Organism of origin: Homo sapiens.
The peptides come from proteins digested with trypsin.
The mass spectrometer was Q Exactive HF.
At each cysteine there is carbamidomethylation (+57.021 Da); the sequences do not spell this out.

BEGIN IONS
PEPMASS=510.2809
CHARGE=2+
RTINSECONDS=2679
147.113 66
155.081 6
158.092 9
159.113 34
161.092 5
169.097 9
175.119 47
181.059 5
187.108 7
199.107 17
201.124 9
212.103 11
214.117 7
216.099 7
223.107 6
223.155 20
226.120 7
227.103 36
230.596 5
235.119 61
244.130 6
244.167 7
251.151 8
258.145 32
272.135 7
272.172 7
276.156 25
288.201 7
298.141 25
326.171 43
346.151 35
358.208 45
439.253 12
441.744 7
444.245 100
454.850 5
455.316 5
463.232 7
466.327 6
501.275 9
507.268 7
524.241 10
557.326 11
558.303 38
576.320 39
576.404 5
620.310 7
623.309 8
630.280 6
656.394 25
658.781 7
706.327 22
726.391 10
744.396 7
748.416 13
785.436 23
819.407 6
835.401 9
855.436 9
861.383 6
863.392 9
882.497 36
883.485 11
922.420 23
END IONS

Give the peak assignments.
| m/z | ion |
|---|---|
| 147.113 | y1 +K |
| 276.156 | y2 +E |
| 444.245 | y4 +PA |
| 557.326 | y5 +L |
| 656.394 | y6 +V |
| 785.436 | y7 +E |
| 882.497 | y8 +P |
| 441.744 | y8 2+ |
| 235.119 | b2 +HP |
| 463.232 | b4 +EV |
| 576.320 | b5 +L |
| 744.396 | b7 +PA |
| 258.145 | y2-H2O |
| 214.117 | y4-NH3 2+ |
| 346.151 | b3-H2O |
| 558.303 | b5-H2O |
| 726.391 | b7-H2O |
| 855.436 | b8-H2O |
| 501.275 | p-H2O 2+ |
| 169.097 | internal PA |
| 199.107 | internal PE-CO |
| 227.103 | internal PE |
| 298.141 | internal PAE |
| 326.171 | internal PEV |
| 439.253 | internal PEVL |

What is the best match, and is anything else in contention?
1. HPEVLPAEK (99%)

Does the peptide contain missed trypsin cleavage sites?
No site was missed.